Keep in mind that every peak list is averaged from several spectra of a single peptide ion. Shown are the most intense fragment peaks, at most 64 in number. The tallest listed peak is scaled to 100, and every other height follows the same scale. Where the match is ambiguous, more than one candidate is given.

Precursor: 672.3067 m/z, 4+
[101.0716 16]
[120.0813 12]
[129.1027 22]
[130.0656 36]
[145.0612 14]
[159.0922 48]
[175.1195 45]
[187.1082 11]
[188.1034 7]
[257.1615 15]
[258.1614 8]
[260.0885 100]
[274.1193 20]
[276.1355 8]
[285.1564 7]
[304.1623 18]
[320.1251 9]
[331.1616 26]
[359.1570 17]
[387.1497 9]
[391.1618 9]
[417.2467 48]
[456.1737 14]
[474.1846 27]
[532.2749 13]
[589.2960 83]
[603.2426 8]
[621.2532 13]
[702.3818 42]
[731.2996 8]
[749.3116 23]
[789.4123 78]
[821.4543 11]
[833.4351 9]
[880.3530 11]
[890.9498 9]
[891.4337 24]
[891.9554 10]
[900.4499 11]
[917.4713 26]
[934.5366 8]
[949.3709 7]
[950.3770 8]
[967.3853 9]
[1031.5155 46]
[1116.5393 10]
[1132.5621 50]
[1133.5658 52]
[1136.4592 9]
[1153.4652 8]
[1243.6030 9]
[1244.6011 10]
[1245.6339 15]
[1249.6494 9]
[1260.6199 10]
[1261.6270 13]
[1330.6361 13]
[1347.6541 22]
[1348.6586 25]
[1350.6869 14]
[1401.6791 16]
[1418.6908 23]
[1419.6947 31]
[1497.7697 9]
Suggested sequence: SGDVDFGAMSW[Oxidation]VASQTNQSLGDLER (confidence 0.80); SGDVDFGAM[Oxidation]SWVASQTNQSLGDLER (confidence 0.20)
Same sequence; the site is what is uncertain.
Species: Escherichia coli
Assigned peaks (first sequence): 175.1195 y1 +R | 304.1623 y2 +E | 417.2467 y3 +L | 532.2749 y4 +D | 589.2960 y5 +G | 702.3818 y6 +L | 789.4123 y7 +S | 917.4713 y8 +Q | 1031.5155 y9 +N | 1132.5621 y10 +T | 1260.6199 y11 +Q | 1347.6541 y12 +S | 1418.6908 y13 +A | 145.0612 b2 +SG | 260.0885 b3 +D | 359.1570 b4 +V | 474.1846 b5 +D | 621.2532 b6 +F | 749.3116 b8 +GA | 880.3530 b9 +M | 967.3853 b10 +S | 900.4499 y8-17 | 1243.6030 y11-17 | 1330.6361 y12-17 | 456.1737 b5-18 | 603.2426 b6-18 | 731.2996 b8-18 | 949.3709 b10-18 | 331.1616 a4 | 276.1355 internal FGA | 320.1251 internal DFG | 387.1497 internal GDVD | 391.1618 internal DFGA | 101.0716 Imm-Q | 120.0813 Imm-F | 159.0922 Imm-W | 950.3770 b10-18 M+1 | 1133.5658 y10 M+1 | 1244.6011 y11-17 M+1 | 1261.6270 y11 M+1 | 1348.6586 y12 M+1 | 1419.6947 y13 M+1

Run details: The sample was obtained from Escherichia coli. Precursor fragmentation: HCD.